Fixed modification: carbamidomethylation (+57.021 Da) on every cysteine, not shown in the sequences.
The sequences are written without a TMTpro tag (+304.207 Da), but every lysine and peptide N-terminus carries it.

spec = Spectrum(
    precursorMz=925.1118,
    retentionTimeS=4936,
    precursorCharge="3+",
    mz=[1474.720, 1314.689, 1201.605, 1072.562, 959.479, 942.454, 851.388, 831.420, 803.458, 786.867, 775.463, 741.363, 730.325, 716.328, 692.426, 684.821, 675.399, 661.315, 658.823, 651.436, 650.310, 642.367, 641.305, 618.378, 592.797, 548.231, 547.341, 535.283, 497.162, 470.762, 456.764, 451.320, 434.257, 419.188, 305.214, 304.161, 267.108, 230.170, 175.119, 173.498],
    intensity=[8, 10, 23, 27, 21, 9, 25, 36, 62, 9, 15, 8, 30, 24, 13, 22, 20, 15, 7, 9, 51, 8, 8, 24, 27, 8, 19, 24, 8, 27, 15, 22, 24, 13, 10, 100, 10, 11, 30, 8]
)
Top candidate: ELAGQHEDDCLELQGLLEDER
Est. probability: 0.99
Alternative assignments: nothing close
PTMs: only the fixed ones; Molecular formula: C109[13C]7H186N30[15N]2O44S; Precursor error: -2.2 ppm; Source protein: Coiled-coil domain containing 136 (Ccdc136, D4AAR7); Taxon: Rattus norvegicus; Neutral mass: 2772.314 Da; Residues the ladder does not order: G15-L16
Peaks accounted for: y1 = 175.119; int HE = 267.108; y2 = 304.161; intact tag = 305.214; y3 = 419.188; b1 = 434.257; b6(2+) = 470.762; int HEDD = 497.162; b7(2+) = 535.283; b2 = 547.341; y4 = 548.231; b8(2+) = 592.797; b3 = 618.378; b9-H2O(2+) = 641.305; b9(2+) = 650.310; y5 = 661.315; b4 = 675.399; b10(2+) = 730.325; a5 = 775.463; b11(2+) = 786.867; b5 = 803.458; y7 = 831.420; b12(2+) = 851.388; y8-NH3 = 942.454; y8 = 959.479; y9 = 1072.562; y10 = 1201.605; y11 = 1314.689; y12 = 1474.720

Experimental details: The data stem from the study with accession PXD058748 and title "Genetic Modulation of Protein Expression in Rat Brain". The origin of the sample is Rattus norvegicus. Conditions of this sample: material: whole brain. Proteolysis was carried out with trypsin. Instrument = Orbitrap Fusion; fragmentation = HCD.